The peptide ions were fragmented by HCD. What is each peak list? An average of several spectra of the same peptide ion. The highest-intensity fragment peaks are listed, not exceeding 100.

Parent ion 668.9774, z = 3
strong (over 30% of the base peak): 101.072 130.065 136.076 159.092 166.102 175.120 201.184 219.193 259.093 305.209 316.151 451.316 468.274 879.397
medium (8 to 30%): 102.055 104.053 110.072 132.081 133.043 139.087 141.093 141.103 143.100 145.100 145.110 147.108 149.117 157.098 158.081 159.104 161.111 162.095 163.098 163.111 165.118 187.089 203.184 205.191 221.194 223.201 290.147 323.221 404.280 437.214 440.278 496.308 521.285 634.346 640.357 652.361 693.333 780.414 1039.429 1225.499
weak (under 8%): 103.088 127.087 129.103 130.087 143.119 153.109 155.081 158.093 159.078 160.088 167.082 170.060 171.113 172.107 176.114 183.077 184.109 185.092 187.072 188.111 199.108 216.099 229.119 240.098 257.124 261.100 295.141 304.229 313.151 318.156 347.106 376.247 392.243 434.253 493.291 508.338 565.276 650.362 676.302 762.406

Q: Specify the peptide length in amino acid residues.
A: 13 residues long.

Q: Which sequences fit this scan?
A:
* (+304.21)-YPSQWC(+57.02)GEQQFDR (prob. 0.99)

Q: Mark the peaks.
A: 101.072 [immonium Q]; 102.055 [immonium E]; 133.043 [immonium C(cam)]; 136.076 [immonium Y]; 158.093 [y(1)-NH3]; 159.092 [immonium W]; 175.120 [y(1)]; 290.147 [y(2)]; 295.141 [int(PSQ-H2O)]; 305.209 [intact tag]; 313.151 [int(PSQ)]; 347.106 [int(C(+57.02)GE)]; 437.214 [y(3)]; 440.278 [a(1)]; 468.274 [b(1)]; 565.276 [y(4)]; 634.346 [b(3)-H2O]; 652.361 [b(3)]; 676.302 [y(5)-NH3]; 693.333 [y(5)]; 762.406 [b(4)-H2O]; 780.414 [b(4)]; 879.397 [y(7)]; 1039.429 [y(8)]; 1225.499 [y(9)]

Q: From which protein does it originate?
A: Ribosomal RNA small subunit methyltransferase B (rsmB, P36929), residues 306 to 318.

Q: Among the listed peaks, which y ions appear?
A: y1, y2, y3, y4, y5, y7, y8 and y9.

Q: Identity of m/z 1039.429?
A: You are looking at y(8) at m/z 1039.429, which corresponds to the last 8 residues (CGEQQFDR), charge 1+.

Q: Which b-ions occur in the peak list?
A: b1, b3 and b4.